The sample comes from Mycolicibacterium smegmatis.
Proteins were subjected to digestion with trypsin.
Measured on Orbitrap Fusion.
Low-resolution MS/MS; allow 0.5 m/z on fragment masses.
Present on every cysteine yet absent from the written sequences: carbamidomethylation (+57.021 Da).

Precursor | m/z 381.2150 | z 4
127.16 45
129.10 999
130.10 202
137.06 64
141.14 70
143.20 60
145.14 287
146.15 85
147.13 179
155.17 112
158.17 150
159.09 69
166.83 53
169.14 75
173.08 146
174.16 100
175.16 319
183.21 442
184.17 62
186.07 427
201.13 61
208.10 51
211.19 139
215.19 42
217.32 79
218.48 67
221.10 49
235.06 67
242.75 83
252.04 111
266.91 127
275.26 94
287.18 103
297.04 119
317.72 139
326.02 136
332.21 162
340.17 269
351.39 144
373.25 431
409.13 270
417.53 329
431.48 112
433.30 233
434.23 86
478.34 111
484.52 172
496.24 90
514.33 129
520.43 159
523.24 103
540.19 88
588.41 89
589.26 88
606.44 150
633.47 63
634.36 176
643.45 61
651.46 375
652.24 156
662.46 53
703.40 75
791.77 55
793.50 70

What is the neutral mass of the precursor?
Mass (neutral) 1520.831 Da, computed as (m/z − 1.00728) × 4.

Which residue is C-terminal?
K, lysine.

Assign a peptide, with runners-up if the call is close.
KANAEHPIEVTGKK [99%]

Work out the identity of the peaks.
m/z 147.13: y1
m/z 275.26: y2
m/z 332.21: y3
m/z 166.83: y3++
m/z 433.30: y4
m/z 217.32: y4++
m/z 266.91: y5++
m/z 651.46: b6
m/z 431.48: b8++
m/z 129.10: y1-H2O
m/z 643.45: y6-H2O
m/z 183.21: b2-NH3
m/z 633.47: b6-H2O
m/z 634.36: b6-NH3
m/z 514.33: b5 or y5-H2O
m/z 434.23: y4 iso1

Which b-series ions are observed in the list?
b6 and b8.